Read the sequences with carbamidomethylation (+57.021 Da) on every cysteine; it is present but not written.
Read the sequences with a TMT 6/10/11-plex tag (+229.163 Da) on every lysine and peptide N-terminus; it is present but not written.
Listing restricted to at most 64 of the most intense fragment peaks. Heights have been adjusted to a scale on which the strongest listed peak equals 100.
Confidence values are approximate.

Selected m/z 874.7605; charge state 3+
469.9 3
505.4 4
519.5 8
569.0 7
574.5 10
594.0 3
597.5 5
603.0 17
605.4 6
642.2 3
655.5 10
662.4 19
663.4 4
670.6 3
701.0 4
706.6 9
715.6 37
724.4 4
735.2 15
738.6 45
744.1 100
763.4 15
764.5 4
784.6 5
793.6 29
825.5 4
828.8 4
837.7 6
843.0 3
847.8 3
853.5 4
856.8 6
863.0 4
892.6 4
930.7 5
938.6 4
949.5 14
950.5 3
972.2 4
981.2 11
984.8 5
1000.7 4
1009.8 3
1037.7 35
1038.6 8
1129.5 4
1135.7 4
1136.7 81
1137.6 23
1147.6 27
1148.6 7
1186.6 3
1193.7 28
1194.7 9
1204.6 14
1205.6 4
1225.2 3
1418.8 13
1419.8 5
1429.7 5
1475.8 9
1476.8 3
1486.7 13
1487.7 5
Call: TGPP(ox)GP(ox)P(ox)GVVGPQGPTGETGPM(ox)GER
Conf.: weak, 40%
Other candidates: TGPP(ox)GP(ox)P(ox)GVVGPQGPTGETGP(ox)MGER, very weak, 20%
Peak annotations (best match):
744.1	y15^2
1136.7	b10
738.6	b14^2
715.6	y14^2
1037.7	b9
793.6	y16^2
1193.7	b11
1147.6	y11
1137.6	b10 iso1
662.4	y6
603.0	y12^2
763.4	y7
949.5	y9
1204.6	y12
1418.8	b13
1486.7	y15
981.2	b19^2
574.5	y11^2
655.5	b5
1475.8	b14
706.6	y14-18^2
1194.7	b11 iso1
519.5	b9^2
1038.6	b9 iso1
1148.6	y11 iso1
837.7	b16^2
605.4	y5
1487.7	y15 iso1
1419.8	b13 iso1
930.7	b18^2
984.8	y20^2
1429.7	y14
1129.5	y11-18
938.6	b8
1205.6	y12 iso1
892.6	y8
972.2	b19-18^2
764.5	y7 iso1
853.5	a7
663.4	y6 iso1
701.0	b13-18^2
950.5	y9 iso1
1476.8	b14 iso1
1186.6	y12-18
843.0	y17^2

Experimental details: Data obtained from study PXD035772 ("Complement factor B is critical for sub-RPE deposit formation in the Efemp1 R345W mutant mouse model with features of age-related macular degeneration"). organism=Mus musculus. Proteins were digested with trypsin. Mass spectrometer: Orbitrap Fusion Lumos. Fragmentation method: CID. Fragment tolerance: 0.5 m/z.